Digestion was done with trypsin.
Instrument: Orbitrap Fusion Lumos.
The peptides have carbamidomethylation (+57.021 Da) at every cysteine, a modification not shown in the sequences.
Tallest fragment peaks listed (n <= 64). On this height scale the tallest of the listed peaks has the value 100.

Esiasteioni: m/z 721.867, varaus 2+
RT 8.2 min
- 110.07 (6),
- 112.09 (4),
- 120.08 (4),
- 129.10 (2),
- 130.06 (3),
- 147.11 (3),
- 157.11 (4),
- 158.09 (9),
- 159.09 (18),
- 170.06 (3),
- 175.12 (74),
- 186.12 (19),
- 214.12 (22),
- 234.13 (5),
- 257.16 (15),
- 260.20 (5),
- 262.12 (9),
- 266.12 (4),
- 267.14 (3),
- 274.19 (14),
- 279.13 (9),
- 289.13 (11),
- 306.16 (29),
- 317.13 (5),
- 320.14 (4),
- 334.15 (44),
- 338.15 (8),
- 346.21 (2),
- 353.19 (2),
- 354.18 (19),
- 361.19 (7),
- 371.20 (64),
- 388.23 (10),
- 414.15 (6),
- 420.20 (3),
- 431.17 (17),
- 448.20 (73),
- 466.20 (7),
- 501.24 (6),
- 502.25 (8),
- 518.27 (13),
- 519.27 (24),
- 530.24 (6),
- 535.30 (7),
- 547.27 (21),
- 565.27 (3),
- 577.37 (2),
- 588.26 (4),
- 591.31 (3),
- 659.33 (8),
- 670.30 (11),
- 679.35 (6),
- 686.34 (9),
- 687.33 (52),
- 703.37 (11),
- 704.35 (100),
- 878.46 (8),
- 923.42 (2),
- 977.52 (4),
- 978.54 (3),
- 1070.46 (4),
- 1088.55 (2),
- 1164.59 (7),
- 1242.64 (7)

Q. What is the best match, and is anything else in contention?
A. {"AEHQVGEDGFLLK": "99%"}

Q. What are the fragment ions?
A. 448.20 is b4-H2O+, 547.27 is b5-H2O+, 686.34 is y12++, 878.46 is y8+, 338.15 is b3+, 1242.64 is y11+, 466.20 is b4+, 110.07 is immonium H, 260.20 is y2+, 120.08 is immonium F, 977.52 is y9+, 320.14 is b3-H2O+, 1070.46 is b10+, 147.11 is y1+, 565.27 is b5+, 577.37 is y5+, 1088.55 is y10-NH3+, 129.10 is y1-H2O+

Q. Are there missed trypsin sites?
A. No, none.

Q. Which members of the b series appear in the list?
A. b3, b4, b5 and b10.